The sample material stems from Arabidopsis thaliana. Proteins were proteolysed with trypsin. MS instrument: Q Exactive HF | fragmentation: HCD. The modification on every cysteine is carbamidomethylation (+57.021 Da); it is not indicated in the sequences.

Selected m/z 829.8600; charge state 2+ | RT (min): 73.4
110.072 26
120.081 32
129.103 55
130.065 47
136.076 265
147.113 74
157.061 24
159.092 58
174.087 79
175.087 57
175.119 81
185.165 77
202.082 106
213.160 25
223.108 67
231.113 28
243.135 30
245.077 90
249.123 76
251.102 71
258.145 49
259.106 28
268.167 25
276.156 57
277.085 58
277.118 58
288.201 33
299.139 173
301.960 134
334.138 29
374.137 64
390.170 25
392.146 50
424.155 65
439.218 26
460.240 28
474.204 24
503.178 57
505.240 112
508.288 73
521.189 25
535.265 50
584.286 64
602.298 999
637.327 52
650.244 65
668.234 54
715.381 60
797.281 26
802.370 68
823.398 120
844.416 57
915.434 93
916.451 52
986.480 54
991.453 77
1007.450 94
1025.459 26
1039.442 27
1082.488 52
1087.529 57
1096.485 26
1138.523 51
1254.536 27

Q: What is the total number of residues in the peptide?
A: 13 residues in total.

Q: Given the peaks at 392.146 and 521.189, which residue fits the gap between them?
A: The spacing comes out at 129.043. That corresponds to glutamate (E), residue mass 129.043.

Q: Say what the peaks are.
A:
147.113 → y1
505.240 → y4
602.298 → y5
715.381 → y6
844.416 → y7
991.453 → y8
1138.523 → y9
277.118 → b2
392.146 → b3
521.189 → b4
129.103 → y1-H2O
584.286 → y5-H2O
259.106 → b2-H2O
374.137 → b3-H2O
503.178 → b4-H2O
650.244 → b5-H2O
797.281 → b6-H2O
249.123 → a2
243.135 → EI internal
245.077 → DE internal
277.085 → M(ox)E internal
390.170 → M(ox)EI internal
424.155 → EFM(ox) internal
120.081 → imm(F)

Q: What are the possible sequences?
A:
#1 EFDEFM(ox)EIPPCTK [very strong]

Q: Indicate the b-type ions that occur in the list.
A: b2, b3 and b4.

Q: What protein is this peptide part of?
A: Cysteine and histidine-rich domain-containing protein RAR1 (RAR1, Q9SE33), residues 203 to 215 (shared; other genes: 4).

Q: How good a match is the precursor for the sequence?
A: m/z calculated: 829.8575. Resulting error: +3.0 ppm.